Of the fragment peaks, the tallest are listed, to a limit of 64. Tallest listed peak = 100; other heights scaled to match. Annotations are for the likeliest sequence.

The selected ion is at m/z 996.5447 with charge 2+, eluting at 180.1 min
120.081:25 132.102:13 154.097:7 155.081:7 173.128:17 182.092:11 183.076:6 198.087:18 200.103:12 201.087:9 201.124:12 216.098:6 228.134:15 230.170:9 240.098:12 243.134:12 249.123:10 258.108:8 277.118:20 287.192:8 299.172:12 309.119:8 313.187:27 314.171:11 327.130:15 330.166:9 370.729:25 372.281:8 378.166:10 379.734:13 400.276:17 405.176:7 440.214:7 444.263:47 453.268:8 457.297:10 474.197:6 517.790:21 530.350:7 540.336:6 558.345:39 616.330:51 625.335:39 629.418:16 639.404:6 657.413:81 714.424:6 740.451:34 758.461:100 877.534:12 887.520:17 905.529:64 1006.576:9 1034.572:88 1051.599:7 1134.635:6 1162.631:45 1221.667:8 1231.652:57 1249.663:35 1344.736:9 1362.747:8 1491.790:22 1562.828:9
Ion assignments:
132.10 → y1
287.19 → b1
400.28 → b2
457.30 → b3
558.35 → b4
657.41 → b5
758.46 → b6
905.53 → b7
1034.57 → b8
1162.63 → b9
1249.66 → b10
1362.75 → b11
1491.79 → b12
1562.83 → b13
313.19 → y3-H2O
314.17 → y3-NH3
540.34 → b4-H2O
639.40 → b5-H2O
740.45 → b6-H2O
887.52 → b7-H2O
1231.65 → b10-H2O
1344.74 → b11-H2O
372.28 → a2
530.35 → a4
629.42 → a5
877.53 → a7
1006.58 → a8
1134.64 → a9
1221.67 → a10
173.13 → internal-TV-CO
183.08 → internal-EA-H2O
198.09 → internal-QS-H2O
200.10 → internal-QA
201.09 → internal-EA
201.12 → internal-TV
216.10 → internal-QS
228.13 → internal-VQ
240.10 → internal-EQ-H2O
243.13 → internal-IE
249.12 → internal-TF
258.11 → internal-EQ
277.12 → internal-FE
299.17 → internal-AVQ
330.17 → internal-SIE
378.17 → internal-TFE
405.18 → internal-FEQ
120.08 → Imm-F
230.17 → tag ion
Plausible peptides:
  [TMT6plex]-GIGTVTFEQSIEAVQAI, probability 0.99
Mods: a TMT 6/10/11-plex tag on the N-terminus
Chemical formula: C86[13C]4H147N20[15N]O29
Calculated mass: 1991.0778 Da
Intensity explained: 78%
Bonds covered: 14 of 16
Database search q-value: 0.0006
Protein's organism: Homo sapiens
Observed mass: 1991.075 Da
Residues whose order the peaks leave open: V14-A16

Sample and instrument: Derived from Homo sapiens. Experimental condition: material: lung tissue; clinical group: never-smoker lung adenocarcinoma without EGFR or ALK alteration; extract: tryptic peptides, high-pH reversed-phase fraction, global proteome; fraction: 15. Protease for the digest: trypsin. Data were collected with HCD fragmentation on Q Exactive.